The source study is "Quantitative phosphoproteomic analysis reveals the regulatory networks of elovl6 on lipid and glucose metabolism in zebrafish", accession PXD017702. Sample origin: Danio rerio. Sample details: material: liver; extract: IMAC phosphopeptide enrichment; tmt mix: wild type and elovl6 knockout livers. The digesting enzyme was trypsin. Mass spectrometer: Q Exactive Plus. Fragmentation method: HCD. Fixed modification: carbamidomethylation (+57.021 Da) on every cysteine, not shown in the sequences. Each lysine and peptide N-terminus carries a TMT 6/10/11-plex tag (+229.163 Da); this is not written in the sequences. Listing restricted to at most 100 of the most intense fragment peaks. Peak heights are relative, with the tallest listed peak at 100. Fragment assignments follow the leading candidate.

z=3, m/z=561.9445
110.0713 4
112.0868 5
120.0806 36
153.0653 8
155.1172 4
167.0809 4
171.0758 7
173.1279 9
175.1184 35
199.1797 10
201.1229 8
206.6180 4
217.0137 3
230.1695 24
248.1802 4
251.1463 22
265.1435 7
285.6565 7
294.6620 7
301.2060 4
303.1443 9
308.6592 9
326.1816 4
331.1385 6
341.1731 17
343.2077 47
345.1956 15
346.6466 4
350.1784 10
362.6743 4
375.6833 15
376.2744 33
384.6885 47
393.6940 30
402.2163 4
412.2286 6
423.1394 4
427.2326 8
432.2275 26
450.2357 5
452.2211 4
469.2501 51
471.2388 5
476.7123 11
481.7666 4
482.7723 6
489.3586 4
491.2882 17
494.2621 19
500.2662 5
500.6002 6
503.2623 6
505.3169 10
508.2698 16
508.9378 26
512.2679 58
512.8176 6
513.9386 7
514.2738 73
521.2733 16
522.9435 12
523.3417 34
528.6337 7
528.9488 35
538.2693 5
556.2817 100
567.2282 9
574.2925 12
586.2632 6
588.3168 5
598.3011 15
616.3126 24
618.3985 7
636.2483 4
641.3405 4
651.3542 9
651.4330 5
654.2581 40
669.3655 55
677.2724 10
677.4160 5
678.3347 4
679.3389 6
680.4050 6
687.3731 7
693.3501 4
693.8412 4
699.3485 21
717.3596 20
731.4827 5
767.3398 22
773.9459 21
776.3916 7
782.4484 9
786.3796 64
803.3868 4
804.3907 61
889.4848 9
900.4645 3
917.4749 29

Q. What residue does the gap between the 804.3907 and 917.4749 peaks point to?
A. The interval measures 113.0842 and matches leucine or isoleucine (L/I), residue mass 113.0841.

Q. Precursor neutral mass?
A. From (m/z − 1.00728) × 3 we get 1682.812 Da.

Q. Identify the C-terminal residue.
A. Arginine, symbol R.

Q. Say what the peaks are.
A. 175.1184 -> y1+ | 343.2077 -> y3+ | 567.2282 -> y5+ | 654.2581 -> y6+ | 767.3398 -> y7+ | 345.1956 -> b1+ | 432.2275 -> b2+ | 616.3126 -> b4+ | 717.3596 -> b5+ | 804.3907 -> b6+ | 917.4749 -> b7+ | 326.1816 -> y3-NH3+ | 412.2286 -> y4-H3PO4+ | 206.6180 -> y4-H3PO4++ | 469.2501 -> y5-H3PO4+ | 556.2817 -> y6-H3PO4+ | 636.2483 -> y6-H2O+ | 669.3655 -> y7-H3PO4+ | 782.4484 -> y8-H3PO4+ | 598.3011 -> b4-H2O+ | 699.3485 -> b5-H2O+ | 786.3796 -> b6-H2O+ | 588.3168 -> a4+ | 776.3916 -> a6+ | 889.4848 -> a7+ | 173.1279 -> internal-SL-CO | 201.1229 -> internal-SL | 112.0868 -> imm(R-NH3) | 230.1695 -> cleaved tag

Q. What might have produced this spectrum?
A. DSPSTSLLSGS[Phospho]PAR [secure]

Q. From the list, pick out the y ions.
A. y1, y3, y5, y6 and y7.